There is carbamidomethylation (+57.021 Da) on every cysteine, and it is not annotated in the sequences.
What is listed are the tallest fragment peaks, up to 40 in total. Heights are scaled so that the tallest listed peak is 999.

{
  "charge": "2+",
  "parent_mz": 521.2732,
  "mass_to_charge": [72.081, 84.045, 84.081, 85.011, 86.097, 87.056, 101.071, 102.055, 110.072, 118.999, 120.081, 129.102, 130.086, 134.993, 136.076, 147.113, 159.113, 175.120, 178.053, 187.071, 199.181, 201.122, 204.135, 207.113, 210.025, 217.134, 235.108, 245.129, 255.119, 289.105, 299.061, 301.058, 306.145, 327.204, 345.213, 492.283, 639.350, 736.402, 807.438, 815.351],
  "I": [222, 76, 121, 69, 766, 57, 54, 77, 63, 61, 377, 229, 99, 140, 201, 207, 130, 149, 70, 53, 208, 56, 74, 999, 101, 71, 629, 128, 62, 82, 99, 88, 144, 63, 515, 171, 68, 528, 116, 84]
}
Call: SFAPFFPTK
Confidence in the match: 99%
Error: -1.2 ppm | Share of listed intensity explained: 59% | Bonds covered: 6 of 8 | Organism: Saccharomyces cerevisiae | Measured neutral mass: 1040.532 Da | Specificity: one end was not made by the enzyme
Fragment assignments: immonium K-NH3 at 84.081 | immonium F at 120.081 | y1-H2O at 129.102 | y1-NH3 at 130.086 | y1 at 147.113 | a2 at 207.113 | internal PF-CO at 217.134 | b2 at 235.108 | internal PF at 245.129 | b3 at 306.145 | y3-H2O at 327.204 | y3 at 345.213 | y4 at 492.283 | y5 at 639.350 | y6 at 736.402 | y7 at 807.438

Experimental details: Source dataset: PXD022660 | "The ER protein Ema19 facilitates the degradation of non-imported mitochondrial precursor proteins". Organisms in this study: Chlamydomonas reinhardtii and Saccharomyces cerevisiae. Conditions of this sample: material: cell lysate; medium: full medium with 2% glucose; extract: GFP-Trap co-immunoprecipitation, on-bead tryptic digest. The sample was digested using trypsin. Analysis was carried out on Q Exactive HF. The software merged each recognised isotope cluster into one peak at charge 1.